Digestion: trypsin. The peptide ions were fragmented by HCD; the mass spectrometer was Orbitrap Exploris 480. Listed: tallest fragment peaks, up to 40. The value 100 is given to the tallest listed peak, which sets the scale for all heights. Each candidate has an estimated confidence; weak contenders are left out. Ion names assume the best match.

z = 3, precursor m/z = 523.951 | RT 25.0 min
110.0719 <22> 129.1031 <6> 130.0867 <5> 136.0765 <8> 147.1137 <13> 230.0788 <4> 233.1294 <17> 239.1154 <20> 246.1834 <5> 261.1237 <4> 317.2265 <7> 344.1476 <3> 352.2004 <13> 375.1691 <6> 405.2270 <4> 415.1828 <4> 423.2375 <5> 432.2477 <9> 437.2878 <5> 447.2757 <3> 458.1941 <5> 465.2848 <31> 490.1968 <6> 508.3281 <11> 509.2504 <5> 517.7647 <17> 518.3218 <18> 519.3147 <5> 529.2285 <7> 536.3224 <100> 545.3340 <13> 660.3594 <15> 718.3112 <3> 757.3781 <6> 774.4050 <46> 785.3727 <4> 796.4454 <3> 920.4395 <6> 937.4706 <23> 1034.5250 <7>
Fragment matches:
110.0719  immonium H
129.1031  y1-H2O+
130.0867  y1-NH3+
136.0765  immonium Y
147.1137  y1+
230.0788  internal ND
233.1294  internal PY-CO
239.1154  b2+
246.1834  y2+
261.1237  internal PY
344.1476  internal DLD
352.2004  b3+
375.1691  internal PYN
415.1828  internal DLDA
432.2477  y4+
437.2878  a4+
447.2757  b4-H2O+
458.1941  internal NDLD
465.2848  b4+
490.1968  internal PYND
508.3281  a5+
509.2504  y9-NH3++
517.7647  y9++
536.3224  b5+
545.3340  y5+
660.3594  y6+
718.3112  internal PYNDLD
757.3781  y7-NH3+
774.4050  y7+
796.4454  b7+
920.4395  y8-NH3+
937.4706  y8+
1034.5250  y9+
Match: HTLLAPYNDLDAVK
Probability: 0.99
Chemical formula: C71H112N18O22 | Matched intensity: 90% | Backbone bonds with an ion: 11 of 13 | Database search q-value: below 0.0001 | Protein match: Glutamate-1-semialdehyde 2,1-aminomutase (hemL, A0A4P6HX69) | Protein positions: 175-188 | Order not shown by the fragments: H1-T2, D11-A12